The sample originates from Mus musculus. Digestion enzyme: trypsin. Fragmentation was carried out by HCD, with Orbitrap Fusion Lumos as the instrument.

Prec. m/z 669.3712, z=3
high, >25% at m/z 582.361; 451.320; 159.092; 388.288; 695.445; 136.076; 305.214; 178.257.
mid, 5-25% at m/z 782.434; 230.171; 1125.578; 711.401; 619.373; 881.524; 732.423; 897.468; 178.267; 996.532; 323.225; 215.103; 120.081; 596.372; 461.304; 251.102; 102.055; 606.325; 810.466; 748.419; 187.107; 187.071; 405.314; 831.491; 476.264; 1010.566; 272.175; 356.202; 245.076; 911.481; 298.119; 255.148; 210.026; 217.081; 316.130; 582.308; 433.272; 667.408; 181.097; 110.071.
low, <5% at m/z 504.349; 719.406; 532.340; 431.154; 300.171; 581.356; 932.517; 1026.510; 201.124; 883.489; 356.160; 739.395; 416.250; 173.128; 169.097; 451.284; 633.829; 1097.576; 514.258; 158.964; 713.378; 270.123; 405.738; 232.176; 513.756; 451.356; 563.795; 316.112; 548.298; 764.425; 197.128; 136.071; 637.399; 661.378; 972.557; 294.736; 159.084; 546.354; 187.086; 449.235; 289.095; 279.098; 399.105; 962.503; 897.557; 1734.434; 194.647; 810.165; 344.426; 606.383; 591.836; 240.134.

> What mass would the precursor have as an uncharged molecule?
The m/z less the proton mass (1.00728), all multiplied by 3, is 2005.092 Da.

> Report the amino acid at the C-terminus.
Lysine [K].

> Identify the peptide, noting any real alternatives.
VDYK[TMTpro]ADEWLMK[TMTpro]
Estimated probability: 99%

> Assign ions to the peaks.
102.055 [immonium E]; 136.076 [immonium Y]; 159.092 [immonium W]; 187.071 [internal AD]; 187.107 [a2]; 215.103 [b2]; 217.081 [internal DE-28]; 245.076 [internal DE]; 251.102 [internal DY-28]; 272.175 [internal WL-28]; 279.098 [internal DY]; 298.119 [internal EW-18]; 300.171 [internal WL]; 305.214 [whole tag]; 316.112 [internal ADE]; 316.130 [internal EW]; 405.738 [b4^2+]; 431.154 [internal DEW]; 451.320 [y1]; 504.349 [internal K[TMTpro]A]; 582.361 [y2]; 596.372 [internal YK[TMTpro]]; 619.373 [internal K[TMTpro]AD]; 667.408 [internal YK[TMTpro]A]; 695.445 [y3]; 711.401 [internal DYK[TMTpro]]; 748.419 [internal K[TMTpro]ADE]; 782.434 [internal DYK[TMTpro]A]; 810.466 [b4]; 881.524 [y4]; 996.532 [b6]; 1010.566 [y5]; 1097.576 [a7]; 1125.578 [b7]

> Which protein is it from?
Myosin-10 (Myh10, Q61879), residues 584 to 594; number of other genes with the same peptide: 1.

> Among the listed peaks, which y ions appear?
y1, y2, y3, y4 and y5.